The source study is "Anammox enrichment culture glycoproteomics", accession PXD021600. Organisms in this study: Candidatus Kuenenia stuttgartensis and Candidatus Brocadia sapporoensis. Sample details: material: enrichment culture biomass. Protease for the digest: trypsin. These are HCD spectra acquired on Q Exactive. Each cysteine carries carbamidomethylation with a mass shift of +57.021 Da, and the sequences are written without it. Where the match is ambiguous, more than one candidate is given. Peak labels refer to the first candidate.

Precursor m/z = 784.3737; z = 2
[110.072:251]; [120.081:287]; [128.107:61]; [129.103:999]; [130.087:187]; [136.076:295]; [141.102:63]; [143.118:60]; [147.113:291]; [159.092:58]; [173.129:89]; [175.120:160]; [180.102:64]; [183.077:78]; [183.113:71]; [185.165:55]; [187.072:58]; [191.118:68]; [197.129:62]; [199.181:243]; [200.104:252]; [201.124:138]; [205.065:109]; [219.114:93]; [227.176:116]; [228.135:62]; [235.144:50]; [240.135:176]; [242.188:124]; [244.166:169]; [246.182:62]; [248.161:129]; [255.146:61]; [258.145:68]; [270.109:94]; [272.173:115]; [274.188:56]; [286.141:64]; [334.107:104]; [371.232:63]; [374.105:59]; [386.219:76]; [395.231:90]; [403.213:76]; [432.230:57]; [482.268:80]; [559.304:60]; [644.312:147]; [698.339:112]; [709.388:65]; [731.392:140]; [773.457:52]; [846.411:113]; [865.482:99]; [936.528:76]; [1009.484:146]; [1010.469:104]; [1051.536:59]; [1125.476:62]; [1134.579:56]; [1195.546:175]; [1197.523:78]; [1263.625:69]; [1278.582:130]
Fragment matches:
ion	m/z
y1-H2O	129.103
Y immonium	136.076
y1	147.113
y1-NH3	130.087
b3-H2O	240.135
y2	244.166
y6	644.312
b2	201.124
internal PN[Deamidated]G	270.109
a2	173.129
y11	1197.523
b2-H2O	183.113
b3	258.145
internal GLD	286.141
b4	371.232
y4	432.230
Potential peptides:
1. VTGLDTSSYPN[Deamidated]GMPK, 98%
Calculated monoisotopic mass: 1566.7236 Da
Error: +5.9 ppm
Explained intensity: 38%
Cleavages seen: 7 of 14
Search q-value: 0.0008
From protein: Cytochrome c biogenesis protein (KsCSTR_15050, Q1Q1G8)
Location: 142-156
Neutral mass: 1566.733 Da
Order not fixed by the main ion series: V1-T2, D5-Y9, P10-N11, G12-M13